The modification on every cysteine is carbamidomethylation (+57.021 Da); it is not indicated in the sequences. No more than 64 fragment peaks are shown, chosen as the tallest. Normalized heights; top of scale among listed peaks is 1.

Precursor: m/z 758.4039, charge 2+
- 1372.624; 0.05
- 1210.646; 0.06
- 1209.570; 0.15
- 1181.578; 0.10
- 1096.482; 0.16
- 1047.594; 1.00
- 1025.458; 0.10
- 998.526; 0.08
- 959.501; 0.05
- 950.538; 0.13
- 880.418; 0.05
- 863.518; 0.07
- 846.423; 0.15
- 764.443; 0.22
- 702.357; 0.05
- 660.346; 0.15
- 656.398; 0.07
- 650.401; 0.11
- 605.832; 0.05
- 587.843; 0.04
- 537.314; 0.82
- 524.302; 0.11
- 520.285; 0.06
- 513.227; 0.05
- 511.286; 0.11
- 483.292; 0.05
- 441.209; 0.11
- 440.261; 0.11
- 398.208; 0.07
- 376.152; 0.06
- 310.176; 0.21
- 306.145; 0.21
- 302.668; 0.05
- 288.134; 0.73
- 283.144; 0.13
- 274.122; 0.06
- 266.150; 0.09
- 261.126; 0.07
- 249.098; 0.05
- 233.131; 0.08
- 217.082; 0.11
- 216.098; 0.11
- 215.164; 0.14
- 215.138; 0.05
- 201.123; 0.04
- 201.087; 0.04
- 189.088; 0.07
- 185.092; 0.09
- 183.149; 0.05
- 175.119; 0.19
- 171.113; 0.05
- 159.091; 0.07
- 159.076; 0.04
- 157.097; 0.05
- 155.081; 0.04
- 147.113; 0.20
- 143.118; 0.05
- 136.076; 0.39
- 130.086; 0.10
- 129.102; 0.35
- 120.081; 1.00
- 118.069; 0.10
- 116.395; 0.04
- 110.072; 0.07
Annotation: Imm-F (120.081), Imm-Y (136.076), internal PS-CO (157.097), b(2) (159.076), y(1) (175.119), internal PS (185.092), internal PPA (266.150), b(3)-H2O (288.134), b(3) (306.145), y(4) (440.261), internal PSVNL (511.286), y(5)-NH3 (520.285), y(10)++ (524.302), y(5) (537.314), y(11)++ (605.832), y(6) (650.401), y(7) (764.443), y(8) (863.518), y(9) (950.538), y(10) (1047.594), y(11) (1210.646)
Top hit: ASFYPSVNLPPPAR
Certainty: 99%
Monoisotopic mass: 1514.7882 Da | Share of listed intensity explained: 59% | Backbone bonds with an ion: 10 of 13 | Protein: Subtilisin-like protease (BRADI_2g51440v3, A0A0Q3N0I0) | Location: 155-168 | Taxon: Brachypodium distachyon

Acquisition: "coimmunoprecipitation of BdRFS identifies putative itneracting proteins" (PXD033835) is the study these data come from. Species sampled: Brachypodium distachyon. Conditions of this sample: material: leaf; health: healthy; extract: co-immunoprecipitation eluate, in-gel trypsin digest. The sample was digested using trypsin. Peptides were fragmented with HCD and the spectra were recorded on Q Exactive HF.